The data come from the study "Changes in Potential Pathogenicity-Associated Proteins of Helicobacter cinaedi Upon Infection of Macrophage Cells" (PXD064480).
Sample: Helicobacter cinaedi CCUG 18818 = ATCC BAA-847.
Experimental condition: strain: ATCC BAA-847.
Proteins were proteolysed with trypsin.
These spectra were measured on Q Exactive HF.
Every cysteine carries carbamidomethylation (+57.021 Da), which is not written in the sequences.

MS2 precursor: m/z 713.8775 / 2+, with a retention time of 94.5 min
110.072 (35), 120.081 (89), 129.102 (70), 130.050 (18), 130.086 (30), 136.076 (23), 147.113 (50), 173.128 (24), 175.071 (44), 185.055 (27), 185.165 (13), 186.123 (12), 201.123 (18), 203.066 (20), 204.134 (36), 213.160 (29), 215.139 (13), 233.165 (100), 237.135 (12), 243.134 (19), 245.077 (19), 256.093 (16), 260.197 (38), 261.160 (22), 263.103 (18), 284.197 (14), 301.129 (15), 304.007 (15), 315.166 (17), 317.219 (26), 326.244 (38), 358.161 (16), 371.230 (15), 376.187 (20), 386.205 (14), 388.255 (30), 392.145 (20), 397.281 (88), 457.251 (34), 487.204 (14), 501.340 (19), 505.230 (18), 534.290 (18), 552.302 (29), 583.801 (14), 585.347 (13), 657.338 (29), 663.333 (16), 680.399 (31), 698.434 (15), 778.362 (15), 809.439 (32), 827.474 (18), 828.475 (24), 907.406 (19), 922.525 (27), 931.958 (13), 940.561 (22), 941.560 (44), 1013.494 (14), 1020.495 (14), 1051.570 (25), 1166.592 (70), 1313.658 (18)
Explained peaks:
147.113  y1 +K
260.197  y2 +L
552.302  y4 +YE
680.399  y5 +K
809.439  y6 +E
922.525  y7 +L
1051.570  y8 +E
1166.592  y9 +D
583.801  y9^2+
1313.658  y10 +F
657.338  y10^2+
261.160  b2 +IF
376.187  b3 +D
505.230  b4 +E
129.102  y1-H2O
130.086  y1-NH3
371.230  y3-H2O
534.290  y4-H2O
1020.495  b8-H2O
233.165  a2
215.139  internal-EL-CO
243.134  internal-EL
245.077  internal-DE
263.103  internal-FD
358.161  internal-DEL
392.145  internal-FDE
487.204  internal-DELE
120.081  immonium F
136.076  immonium Y
Interpretation: IFDELEKYELK
Conf.: 0.99
Next best: -
PTMs: none | Elemental formula: C67H103N13O21 | Monoisotopic mass: 1425.7391 Da | Precursor error: +0.9 ppm | Bond coverage: 9 of 10 | Protein: DNA polymerase I (polA, A0AAI8MQY8) | Residues: 268-278 | Protein's organism: Helicobacter cinaedi | Precursor neutral mass: 1425.740 Da